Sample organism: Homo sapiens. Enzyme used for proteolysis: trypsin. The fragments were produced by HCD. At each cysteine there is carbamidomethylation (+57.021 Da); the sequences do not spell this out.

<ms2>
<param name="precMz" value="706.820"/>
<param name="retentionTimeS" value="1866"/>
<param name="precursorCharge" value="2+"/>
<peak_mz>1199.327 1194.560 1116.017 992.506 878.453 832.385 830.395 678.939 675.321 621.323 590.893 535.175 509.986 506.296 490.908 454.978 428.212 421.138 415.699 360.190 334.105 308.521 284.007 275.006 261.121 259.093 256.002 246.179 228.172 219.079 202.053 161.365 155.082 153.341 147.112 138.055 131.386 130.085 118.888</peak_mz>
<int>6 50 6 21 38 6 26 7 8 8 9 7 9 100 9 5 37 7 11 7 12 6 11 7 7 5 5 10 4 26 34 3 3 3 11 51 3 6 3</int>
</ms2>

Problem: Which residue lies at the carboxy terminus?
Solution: Lysine, K.

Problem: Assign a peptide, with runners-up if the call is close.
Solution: AM(ox)DSNGLSDPYVK
P(correct): 0.99

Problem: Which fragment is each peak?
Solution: 130.085 (y1-NH3) | 147.112 (y1) | 155.082 (b2-CH4SO) | 219.079 (b2) | 228.172 (y2-H2O) | 246.179 (y2) | 261.121 (int. PY) | 334.105 (b3) | 360.190 (int. PYV) | 421.138 (b4) | 506.296 (y4) | 535.175 (b5) | 621.323 (y5) | 878.453 (y8) | 992.506 (y9) | 1194.560 (y11)

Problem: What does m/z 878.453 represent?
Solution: The peak at m/z 878.453 belongs to y8, i.e. the last 8 residues (GLSDPYVK), charge 1+.